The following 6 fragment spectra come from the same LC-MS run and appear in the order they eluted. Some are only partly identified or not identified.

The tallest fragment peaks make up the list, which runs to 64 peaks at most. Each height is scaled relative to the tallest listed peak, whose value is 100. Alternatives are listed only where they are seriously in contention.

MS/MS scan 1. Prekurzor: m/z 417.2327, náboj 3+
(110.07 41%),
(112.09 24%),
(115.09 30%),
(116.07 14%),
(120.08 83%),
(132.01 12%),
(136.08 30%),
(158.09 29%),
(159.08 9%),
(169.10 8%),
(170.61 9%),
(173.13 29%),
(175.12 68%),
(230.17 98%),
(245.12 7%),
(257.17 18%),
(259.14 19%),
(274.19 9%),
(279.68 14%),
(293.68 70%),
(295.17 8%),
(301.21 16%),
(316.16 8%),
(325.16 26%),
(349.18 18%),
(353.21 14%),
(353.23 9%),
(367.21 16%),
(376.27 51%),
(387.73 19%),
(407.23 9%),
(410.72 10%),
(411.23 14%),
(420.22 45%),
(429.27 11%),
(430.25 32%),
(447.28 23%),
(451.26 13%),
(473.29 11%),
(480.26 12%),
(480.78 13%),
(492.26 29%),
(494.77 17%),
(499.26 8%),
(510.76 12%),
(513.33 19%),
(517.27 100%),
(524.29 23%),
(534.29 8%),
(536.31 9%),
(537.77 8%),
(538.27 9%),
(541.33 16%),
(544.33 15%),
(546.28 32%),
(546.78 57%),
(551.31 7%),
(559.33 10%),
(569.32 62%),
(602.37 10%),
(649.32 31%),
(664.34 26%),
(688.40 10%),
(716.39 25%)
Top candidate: (tmt)-AERFPASSR
Estimated confidence: 0.99
Other contenders: none
Mass error: -1.2 ppm; Matched intensity: 53%; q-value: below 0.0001
Fragment ions: y1 (175.12), y3 (349.18), y4 (420.22), y5 (517.27), y5++ (259.14), y6 (664.34), y7++ (410.72), b1 (301.21), b2 (430.25), b3++ (293.68), b4++ (367.21), b6++ (451.26), b7++ (494.77), y1-NH3 (158.09), y2-NH3 (245.12), y5-H2O (499.26), b3-NH3 (569.32), b4-NH3 (716.39), b5-NH3++ (407.23), prec-H2O+++ (411.23), int(AS) (159.08), int(PA) (169.10), imm(R-NH3) (112.09), imm(F) (120.08), cleaved tag (230.17)

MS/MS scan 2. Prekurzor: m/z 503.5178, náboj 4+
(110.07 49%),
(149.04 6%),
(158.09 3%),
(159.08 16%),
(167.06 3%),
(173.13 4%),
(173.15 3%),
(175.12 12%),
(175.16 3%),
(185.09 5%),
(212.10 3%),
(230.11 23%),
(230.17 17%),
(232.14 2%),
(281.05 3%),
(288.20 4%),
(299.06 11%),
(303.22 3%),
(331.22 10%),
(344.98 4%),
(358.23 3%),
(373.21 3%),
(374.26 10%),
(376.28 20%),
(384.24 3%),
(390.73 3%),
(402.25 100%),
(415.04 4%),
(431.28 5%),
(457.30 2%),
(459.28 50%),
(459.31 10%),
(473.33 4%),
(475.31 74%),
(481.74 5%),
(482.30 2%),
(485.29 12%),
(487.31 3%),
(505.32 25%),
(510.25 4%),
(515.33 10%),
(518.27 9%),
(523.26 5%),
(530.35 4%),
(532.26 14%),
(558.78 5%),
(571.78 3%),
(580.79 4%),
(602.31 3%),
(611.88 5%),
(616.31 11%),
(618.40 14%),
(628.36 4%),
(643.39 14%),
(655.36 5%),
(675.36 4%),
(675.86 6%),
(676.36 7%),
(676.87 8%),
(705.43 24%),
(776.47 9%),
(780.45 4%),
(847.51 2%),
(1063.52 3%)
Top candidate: (tmt)-SREESSGTPAHQLNLR
Estimated confidence: 0.99
Other contenders: none
Mass error: -1.2 ppm; Matched intensity: 23%; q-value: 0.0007
Fragment ions: y1 (175.12), y2 (288.20), y4 (515.33), y5 (643.39), y6 (780.45), y6++ (390.73), b7++ (481.74), b8 (1063.52), b8++ (532.26), b9++ (580.79), b10++ (616.31), y1-NH3 (158.09), b8-H2O++ (523.26), b9-H2O++ (571.78), imm(H) (110.07), cleaved tag (230.17)

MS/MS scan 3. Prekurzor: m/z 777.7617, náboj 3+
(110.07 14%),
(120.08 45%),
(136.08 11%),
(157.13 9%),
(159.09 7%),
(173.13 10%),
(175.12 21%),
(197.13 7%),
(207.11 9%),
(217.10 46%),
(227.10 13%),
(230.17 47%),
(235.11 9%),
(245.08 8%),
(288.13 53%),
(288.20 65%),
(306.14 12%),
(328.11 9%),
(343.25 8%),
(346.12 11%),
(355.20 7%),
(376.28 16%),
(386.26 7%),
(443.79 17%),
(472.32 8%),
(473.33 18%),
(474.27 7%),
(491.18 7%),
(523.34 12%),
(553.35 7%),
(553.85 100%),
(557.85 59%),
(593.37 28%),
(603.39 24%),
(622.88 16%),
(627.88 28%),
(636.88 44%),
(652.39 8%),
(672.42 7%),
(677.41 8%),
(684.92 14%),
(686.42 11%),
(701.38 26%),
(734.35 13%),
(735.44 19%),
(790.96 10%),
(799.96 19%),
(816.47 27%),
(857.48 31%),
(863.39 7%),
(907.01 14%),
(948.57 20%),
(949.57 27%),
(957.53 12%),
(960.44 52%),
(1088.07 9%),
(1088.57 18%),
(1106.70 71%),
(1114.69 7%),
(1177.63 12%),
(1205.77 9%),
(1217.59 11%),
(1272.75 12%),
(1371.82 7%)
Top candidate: (tmt)-LK(tmt)GEIDASVPEMEADLR
Estimated confidence: 0.99
Other contenders: none
Mass error: +3.2 ppm; Matched intensity: 35%; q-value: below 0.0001
Fragment ions: y1 (175.12), y2 (288.20), y4 (474.27), y6 (734.35), y7 (863.39), y8 (960.44), y11 (1217.59), b1 (343.25), b4++ (443.79), b6 (1114.69), b6++ (557.85), b7++ (593.37), b8 (1272.75), b8++ (636.88), b9 (1371.82), b9++ (686.42), b8-H2O++ (627.88), b9-H2O++ (677.41), int(ASVP) (355.20), cleaved tag (230.17)

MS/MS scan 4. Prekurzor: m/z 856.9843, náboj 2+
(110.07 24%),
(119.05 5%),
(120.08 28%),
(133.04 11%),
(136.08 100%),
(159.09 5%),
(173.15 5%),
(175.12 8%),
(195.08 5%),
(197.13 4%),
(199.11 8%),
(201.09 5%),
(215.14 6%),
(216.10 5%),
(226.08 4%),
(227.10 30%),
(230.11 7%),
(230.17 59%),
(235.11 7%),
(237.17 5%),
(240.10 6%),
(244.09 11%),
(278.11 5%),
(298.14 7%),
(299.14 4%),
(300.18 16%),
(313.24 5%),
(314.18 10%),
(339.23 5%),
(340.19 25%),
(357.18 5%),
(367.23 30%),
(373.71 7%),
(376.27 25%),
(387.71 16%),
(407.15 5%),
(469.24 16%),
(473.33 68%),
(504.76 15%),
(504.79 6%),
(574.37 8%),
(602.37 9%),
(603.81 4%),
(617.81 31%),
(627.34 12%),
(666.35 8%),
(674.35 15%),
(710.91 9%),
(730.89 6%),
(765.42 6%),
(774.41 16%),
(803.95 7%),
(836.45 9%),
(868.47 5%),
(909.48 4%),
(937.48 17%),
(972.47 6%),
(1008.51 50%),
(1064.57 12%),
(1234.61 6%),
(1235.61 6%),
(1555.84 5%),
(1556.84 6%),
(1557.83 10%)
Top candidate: (tmt)-FYMTEAIQLIVR
Estimated confidence: 0.60
Other contenders: none
Fragment ions: y1 (175.12), b6 (972.47), imm(F) (120.08), imm(Y) (136.08), cleaved tag (230.17)

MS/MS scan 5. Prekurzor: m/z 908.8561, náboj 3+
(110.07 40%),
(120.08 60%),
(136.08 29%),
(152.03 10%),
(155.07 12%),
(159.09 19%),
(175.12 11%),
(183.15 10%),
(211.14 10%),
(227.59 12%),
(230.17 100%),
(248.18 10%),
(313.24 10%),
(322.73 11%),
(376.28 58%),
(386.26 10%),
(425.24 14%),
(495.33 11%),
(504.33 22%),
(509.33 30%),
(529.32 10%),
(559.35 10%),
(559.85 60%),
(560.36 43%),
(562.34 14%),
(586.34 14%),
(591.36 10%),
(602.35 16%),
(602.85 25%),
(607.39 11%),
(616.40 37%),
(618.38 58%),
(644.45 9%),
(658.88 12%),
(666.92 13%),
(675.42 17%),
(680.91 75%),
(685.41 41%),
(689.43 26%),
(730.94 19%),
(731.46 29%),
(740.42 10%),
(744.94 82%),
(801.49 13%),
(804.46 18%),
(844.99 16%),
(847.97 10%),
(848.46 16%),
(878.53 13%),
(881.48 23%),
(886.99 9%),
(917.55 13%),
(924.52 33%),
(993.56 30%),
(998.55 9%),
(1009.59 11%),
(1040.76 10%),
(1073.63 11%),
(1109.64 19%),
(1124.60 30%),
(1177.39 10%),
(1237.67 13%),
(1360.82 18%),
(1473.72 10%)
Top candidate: (tmt)-MK(tmt)QVEELYQSLLELGEK(tmt)
Estimated confidence: 0.99
Other contenders: none
Mass error: +2.8 ppm; Matched intensity: 22%; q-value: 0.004
Fragment ions: y1 (376.28), y3 (562.34), y4 (675.42), y6 (917.55), b6++ (602.35), b7++ (658.88), b8++ (740.42), b10++ (847.97), y13-H2O++ (881.48), imm(Y) (136.08), cleaved tag (230.17), b10++ 13C (848.46)

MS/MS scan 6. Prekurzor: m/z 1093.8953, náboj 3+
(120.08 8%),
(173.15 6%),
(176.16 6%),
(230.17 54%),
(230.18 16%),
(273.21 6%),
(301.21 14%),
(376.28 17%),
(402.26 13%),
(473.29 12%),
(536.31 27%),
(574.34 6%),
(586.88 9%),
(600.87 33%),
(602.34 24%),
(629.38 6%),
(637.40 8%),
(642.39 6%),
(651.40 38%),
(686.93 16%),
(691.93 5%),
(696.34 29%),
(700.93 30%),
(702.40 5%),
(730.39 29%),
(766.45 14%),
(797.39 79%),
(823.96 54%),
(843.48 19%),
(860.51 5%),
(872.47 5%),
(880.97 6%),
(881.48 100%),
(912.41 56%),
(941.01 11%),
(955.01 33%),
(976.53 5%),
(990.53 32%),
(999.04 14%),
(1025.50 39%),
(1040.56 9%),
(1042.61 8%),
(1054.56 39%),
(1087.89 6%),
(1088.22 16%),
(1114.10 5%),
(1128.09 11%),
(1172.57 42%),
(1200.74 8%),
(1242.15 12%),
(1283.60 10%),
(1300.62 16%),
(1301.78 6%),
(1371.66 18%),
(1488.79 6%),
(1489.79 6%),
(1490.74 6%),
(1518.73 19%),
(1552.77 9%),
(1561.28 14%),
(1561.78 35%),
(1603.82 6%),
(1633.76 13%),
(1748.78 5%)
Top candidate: (tmt)-ATAEQLK(tmt)TVMDDFAQFLDTC(cam)C(cam)K(tmt)
Estimated confidence: 0.99
Other contenders: none
Mass error: +1.4 ppm; Matched intensity: 83%; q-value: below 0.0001
Fragment ions: y1 (376.28), y2 (536.31), y3 (696.34), y4 (797.39), y5 (912.41), y6 (1025.50), y7 (1172.57), y8 (1300.62), y9 (1371.66), y10 (1518.73), y11 (1633.76), y12 (1748.78), b1 (301.21), b2 (402.26), b3 (473.29), b4 (602.34), b5 (730.39), b6 (843.48), b7 (1200.74), b7++ (600.87), b8 (1301.78), b8++ (651.40), b9++ (700.93), b10++ (766.45), b11++ (823.96), b12++ (881.48), b13++ (955.01), b14++ (990.53), b15++ (1054.56), b16++ (1128.09), b18++ (1242.15), y8-NH3 (1283.60), b8-H2O++ (642.39), b9-H2O++ (691.93), b12-H2O++ (872.47), a1 (273.21), a4 (574.34), a5 (702.40), prec-H2O+++ (1087.89), prec-NH3+++ (1088.22), imm(F) (120.08), cleaved tag (230.17)

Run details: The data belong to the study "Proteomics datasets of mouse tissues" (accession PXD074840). The sample under study is from Mus musculus. Conditions of this sample: strain: C57BL/6N; sex: male and female mixed in TMT set. Protease used: trypsin. The peptide ions were fragmented by HCD; the mass spectrometer was Orbitrap Exploris 240.